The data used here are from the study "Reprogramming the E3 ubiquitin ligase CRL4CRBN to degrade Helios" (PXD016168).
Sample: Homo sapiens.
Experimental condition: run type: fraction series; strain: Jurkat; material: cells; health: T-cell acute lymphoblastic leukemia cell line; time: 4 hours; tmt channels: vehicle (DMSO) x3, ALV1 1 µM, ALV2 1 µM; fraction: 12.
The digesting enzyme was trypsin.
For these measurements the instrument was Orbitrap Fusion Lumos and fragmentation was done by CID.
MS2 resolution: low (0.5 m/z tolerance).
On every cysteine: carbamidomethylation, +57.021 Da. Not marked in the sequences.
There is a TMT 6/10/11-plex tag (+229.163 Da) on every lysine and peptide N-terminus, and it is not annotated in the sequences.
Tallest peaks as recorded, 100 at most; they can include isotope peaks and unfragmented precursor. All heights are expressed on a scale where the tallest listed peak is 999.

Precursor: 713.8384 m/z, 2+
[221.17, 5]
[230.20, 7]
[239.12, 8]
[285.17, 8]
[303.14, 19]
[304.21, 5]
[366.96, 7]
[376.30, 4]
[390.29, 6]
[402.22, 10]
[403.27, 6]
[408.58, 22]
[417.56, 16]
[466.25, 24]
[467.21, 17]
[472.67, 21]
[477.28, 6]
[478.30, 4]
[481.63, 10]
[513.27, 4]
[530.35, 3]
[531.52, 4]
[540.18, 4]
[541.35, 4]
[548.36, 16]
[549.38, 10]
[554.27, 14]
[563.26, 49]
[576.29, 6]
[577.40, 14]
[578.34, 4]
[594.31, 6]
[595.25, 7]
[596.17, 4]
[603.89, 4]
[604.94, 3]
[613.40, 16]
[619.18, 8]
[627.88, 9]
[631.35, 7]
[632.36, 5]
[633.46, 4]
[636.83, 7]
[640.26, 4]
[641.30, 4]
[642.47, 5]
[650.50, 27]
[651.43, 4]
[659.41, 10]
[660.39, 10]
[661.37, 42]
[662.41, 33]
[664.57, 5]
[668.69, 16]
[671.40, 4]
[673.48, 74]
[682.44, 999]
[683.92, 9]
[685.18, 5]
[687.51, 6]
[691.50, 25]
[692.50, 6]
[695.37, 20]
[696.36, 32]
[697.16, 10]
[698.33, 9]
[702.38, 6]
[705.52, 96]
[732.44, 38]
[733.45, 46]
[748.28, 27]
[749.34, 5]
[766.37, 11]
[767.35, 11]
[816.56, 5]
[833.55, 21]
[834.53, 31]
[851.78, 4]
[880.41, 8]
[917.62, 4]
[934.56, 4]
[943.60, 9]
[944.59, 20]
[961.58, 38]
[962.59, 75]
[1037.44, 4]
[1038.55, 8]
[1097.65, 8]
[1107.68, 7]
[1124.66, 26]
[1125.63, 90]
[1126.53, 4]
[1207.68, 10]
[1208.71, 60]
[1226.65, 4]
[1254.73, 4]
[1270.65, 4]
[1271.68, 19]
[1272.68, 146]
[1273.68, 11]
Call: CSALATQYM(+15.99)H
Match probability: 90%
PTMs: oxidation on M9; Formula: C57[13C]4H96N15[15N]O19S2; Calculated monoisotopic mass: 1425.6584 Da; Mass error: +2.7 ppm; Bonds covered: 5 of 9; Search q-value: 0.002; Neutral mass: 1425.662 Da; Peptide ends: one end was not made by the enzyme; Residues whose order the peaks leave open: C1-L4, M9-H10
Marked peaks: 466.25 y3; 661.37 b4; 695.37 y5; 732.44 b5; 748.28 y6-H2O; 833.55 b6; 961.58 b7; 1124.66 b8